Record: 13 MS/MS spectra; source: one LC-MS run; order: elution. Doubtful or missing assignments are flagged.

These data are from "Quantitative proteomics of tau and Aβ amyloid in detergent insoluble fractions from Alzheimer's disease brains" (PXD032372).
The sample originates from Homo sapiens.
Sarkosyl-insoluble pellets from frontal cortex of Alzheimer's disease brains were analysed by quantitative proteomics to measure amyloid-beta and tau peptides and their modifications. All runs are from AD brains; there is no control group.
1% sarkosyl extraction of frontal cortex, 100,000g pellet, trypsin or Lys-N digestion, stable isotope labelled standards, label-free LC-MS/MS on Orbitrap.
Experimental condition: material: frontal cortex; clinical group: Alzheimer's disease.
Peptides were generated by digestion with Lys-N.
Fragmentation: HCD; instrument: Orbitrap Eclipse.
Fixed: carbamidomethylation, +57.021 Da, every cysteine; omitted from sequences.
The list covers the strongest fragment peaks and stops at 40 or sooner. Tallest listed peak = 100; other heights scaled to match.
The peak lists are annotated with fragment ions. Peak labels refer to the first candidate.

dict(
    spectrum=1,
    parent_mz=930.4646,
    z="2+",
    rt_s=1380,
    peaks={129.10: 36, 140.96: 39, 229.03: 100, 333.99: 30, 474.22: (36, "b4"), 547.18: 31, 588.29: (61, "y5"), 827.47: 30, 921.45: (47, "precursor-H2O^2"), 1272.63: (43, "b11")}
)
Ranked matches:
1) KESEPKQSTEKPEETL - 60%
2) another sequence or form - 40%
Observed mass: 1858.915 Da

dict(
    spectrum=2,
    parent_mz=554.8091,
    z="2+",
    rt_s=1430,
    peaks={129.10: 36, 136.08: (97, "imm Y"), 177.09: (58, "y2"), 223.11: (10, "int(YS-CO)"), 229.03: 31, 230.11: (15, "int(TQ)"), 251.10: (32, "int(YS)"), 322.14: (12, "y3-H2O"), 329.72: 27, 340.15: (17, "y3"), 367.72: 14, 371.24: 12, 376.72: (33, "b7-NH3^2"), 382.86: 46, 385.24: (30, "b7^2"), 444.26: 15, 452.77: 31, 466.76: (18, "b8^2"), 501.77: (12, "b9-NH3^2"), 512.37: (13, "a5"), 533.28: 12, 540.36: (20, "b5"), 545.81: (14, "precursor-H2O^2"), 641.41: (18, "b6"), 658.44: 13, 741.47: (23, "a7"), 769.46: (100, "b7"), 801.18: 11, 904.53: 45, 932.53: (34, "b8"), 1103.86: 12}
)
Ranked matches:
1) KRAALTQYSA - 90%
Modifications: none; Calculated mass: 1107.6037 Da; Precursor mass error: -0.0 ppm; Share of listed intensity explained: 65%; Observed mass: 1107.604 Da

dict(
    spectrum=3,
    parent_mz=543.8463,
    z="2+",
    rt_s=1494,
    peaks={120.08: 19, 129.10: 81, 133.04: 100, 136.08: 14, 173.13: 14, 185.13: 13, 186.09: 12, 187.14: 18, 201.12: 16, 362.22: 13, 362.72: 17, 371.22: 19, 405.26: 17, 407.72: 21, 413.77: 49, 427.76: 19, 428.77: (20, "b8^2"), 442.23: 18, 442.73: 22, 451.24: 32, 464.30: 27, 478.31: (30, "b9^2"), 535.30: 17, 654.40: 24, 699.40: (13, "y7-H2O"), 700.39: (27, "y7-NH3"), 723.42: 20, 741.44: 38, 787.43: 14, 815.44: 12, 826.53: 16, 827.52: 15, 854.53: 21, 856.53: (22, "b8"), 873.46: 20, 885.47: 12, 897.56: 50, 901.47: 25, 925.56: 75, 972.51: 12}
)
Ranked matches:
1) KKLGSKDVVI - 60%
2) another sequence or form - 40%
Observed mass: 1085.678 Da

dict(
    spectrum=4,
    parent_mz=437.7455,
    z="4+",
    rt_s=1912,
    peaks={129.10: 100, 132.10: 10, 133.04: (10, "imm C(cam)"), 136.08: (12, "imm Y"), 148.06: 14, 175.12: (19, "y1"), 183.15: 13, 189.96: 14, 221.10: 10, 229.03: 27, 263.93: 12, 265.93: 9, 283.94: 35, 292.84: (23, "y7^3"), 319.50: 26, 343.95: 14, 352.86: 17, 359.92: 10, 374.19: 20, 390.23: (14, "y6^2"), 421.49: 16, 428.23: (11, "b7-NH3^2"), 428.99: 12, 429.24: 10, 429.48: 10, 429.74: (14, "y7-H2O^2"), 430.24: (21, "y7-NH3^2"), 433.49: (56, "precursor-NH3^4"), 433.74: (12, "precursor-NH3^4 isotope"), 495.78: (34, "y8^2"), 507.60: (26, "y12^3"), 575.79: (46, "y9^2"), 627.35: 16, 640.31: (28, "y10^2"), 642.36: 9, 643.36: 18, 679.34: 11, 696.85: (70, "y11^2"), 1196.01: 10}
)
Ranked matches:
1) KVKLECNPTARIYR - 99%
Modifications: only the fixed ones; Calculated mass: 1746.9563 Da; Precursor mass error: -2.0 ppm; Share of listed intensity explained: 47%; Observed mass: 1746.953 Da

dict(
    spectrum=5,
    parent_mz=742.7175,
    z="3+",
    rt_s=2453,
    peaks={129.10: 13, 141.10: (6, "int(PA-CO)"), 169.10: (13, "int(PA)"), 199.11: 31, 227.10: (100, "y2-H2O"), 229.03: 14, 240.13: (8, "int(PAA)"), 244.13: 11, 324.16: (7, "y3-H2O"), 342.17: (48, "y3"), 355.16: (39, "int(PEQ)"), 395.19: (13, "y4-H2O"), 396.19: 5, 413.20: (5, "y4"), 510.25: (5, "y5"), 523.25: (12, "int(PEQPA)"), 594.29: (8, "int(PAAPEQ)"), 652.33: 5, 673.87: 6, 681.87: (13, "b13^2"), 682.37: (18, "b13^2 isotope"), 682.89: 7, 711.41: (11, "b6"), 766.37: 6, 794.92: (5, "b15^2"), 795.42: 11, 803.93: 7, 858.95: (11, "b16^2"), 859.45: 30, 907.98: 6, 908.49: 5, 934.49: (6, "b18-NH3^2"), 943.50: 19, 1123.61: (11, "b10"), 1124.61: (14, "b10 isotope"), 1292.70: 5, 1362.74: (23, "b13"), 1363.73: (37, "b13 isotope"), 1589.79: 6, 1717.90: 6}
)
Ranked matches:
1) KTKPQQPVSEPAAPEQPAPEP - 90%
Modifications: none; Calculated mass: 2225.1328 Da; Precursor mass error: -1.0 ppm; Share of listed intensity explained: 68%; Observed mass: 2225.131 Da

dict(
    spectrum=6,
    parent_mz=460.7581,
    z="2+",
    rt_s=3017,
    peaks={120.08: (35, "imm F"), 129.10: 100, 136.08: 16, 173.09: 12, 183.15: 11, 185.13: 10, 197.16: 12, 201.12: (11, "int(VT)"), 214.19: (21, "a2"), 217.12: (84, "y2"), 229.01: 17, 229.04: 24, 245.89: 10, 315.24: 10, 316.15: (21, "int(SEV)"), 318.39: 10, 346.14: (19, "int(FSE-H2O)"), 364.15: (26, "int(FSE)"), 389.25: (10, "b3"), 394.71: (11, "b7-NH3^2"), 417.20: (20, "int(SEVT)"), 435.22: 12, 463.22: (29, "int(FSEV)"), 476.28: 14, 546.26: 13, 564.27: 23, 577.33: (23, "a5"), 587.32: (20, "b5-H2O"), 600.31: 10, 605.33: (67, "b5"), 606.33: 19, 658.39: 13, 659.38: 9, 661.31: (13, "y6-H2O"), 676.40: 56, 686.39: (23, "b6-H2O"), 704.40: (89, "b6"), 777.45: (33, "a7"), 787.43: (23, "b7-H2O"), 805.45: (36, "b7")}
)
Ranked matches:
1) KIFSEVTP - 99%
Modifications: none; Calculated mass: 919.5015 Da; Precursor mass error: +0.2 ppm; Share of listed intensity explained: 60%; Observed mass: 919.502 Da

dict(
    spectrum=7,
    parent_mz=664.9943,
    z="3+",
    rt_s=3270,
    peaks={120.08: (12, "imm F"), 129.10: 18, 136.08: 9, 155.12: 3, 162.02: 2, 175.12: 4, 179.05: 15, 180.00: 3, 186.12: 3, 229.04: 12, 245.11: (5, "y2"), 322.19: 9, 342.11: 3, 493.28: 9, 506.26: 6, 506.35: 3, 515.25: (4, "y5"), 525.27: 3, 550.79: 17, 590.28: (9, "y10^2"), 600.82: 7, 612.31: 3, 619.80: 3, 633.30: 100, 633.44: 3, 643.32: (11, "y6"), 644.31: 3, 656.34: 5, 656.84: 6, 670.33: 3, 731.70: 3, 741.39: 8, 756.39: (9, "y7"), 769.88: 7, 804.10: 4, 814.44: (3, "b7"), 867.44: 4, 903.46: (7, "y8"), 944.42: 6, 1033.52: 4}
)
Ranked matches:
1) KLVSQEEM(+15.99)EFIQRGGPE - 90%
Modifications: oxidation on M8; Calculated mass: 1991.9622 Da; Precursor mass error: -0.6 ppm; Share of listed intensity explained: 17%; Observed mass: 1991.961 Da

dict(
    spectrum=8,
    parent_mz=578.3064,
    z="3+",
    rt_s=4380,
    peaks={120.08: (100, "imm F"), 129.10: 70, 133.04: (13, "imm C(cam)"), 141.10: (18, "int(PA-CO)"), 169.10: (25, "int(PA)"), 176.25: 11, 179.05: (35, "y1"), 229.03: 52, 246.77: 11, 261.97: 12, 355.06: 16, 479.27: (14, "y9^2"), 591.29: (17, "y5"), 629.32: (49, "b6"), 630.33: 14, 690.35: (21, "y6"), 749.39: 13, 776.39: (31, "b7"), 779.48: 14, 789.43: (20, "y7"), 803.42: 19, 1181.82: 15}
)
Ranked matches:
1) KNASDLFPAVVKNVAC - 90%
Modifications: only the fixed ones; Calculated mass: 1731.8978 Da; Precursor mass error: -0.2 ppm; Share of listed intensity explained: 58%; Observed mass: 1731.897 Da

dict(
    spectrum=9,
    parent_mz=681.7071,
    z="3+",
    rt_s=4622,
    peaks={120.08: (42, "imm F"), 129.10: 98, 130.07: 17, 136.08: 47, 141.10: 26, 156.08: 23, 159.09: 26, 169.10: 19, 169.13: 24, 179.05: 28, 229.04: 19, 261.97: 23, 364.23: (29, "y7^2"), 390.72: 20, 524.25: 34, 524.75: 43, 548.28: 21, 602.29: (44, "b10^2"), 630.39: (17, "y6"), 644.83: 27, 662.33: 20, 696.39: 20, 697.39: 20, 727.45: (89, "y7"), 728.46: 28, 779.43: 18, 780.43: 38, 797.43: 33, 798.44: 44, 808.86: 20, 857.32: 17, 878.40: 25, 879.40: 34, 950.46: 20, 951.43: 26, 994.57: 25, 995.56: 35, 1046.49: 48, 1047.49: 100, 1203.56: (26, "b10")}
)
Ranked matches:
1) KEQRLNFGDDIPSALRIA - 60%
2) another sequence or form - 40%
Observed mass: 2042.099 Da
Probable second peptide in the scan: KEDPLLTPVPASENPFRE/3 at m/z 680.35, with y4 548.28, y5 662.33, b6 696.39, y7 878.40, y9 1046.49

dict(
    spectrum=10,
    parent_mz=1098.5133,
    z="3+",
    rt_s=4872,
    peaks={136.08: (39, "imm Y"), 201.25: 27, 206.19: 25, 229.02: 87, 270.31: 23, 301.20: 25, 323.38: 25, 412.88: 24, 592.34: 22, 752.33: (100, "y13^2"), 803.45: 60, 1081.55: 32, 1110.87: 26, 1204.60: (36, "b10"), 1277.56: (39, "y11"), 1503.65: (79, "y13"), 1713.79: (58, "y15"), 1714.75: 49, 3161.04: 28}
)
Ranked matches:
1) KLLNQEEGEYYNVPIPEGDEEGNMELRQ - 60%
2) another sequence or form - 40%
Observed mass: 3292.518 Da

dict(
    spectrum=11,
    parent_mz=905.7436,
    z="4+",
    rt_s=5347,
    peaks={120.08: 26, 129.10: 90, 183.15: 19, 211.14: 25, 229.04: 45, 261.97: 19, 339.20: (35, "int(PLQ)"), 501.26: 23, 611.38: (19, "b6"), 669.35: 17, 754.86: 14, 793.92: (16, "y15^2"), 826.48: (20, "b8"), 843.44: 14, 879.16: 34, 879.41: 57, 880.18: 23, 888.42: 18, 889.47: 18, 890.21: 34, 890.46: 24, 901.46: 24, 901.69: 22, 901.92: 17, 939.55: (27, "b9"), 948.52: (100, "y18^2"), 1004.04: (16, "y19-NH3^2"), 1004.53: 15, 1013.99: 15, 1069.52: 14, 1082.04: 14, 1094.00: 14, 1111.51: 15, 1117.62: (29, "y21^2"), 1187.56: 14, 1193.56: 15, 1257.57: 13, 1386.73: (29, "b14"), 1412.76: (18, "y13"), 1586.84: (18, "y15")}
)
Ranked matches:
1) KNAIAITNISSSDAPLQPLVSSPSLQAAVDKNKLE - 60%
2) another sequence or form - 40%
Observed mass: 3618.945 Da

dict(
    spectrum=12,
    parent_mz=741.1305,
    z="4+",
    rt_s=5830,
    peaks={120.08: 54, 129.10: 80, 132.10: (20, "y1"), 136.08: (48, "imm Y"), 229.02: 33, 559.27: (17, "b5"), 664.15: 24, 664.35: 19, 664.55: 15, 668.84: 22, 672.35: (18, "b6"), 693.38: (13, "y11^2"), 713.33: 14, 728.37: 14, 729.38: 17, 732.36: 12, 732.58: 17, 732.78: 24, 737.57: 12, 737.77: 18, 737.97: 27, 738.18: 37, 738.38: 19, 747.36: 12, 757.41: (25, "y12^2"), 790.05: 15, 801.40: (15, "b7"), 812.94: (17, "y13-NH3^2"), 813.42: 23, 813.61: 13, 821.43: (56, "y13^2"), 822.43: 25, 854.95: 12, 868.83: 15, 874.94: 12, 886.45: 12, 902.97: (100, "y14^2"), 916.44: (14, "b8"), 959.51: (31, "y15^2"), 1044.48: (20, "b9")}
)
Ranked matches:
1) KSIDDLEDQLYQQLEQNRRLTNEL - 90%
Modifications: none; Calculated mass: 2960.4839 Da; Precursor mass error: +3.0 ppm; Share of listed intensity explained: 40%; Observed mass: 2960.493 Da

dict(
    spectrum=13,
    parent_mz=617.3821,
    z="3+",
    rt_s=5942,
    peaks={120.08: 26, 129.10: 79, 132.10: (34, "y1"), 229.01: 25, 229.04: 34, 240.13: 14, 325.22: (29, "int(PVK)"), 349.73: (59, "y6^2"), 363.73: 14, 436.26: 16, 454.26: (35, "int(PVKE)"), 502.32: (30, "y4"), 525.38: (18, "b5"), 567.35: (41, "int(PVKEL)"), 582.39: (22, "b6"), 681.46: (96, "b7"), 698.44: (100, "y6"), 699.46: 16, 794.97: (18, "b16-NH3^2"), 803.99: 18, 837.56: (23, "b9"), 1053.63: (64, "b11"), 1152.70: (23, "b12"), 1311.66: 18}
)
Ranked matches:
1) KGILLGVVGTDVPVKELL - 90%
Modifications: none; Calculated mass: 1849.1288 Da; Precursor mass error: -2.4 ppm; Share of listed intensity explained: 69%; Observed mass: 1849.124 Da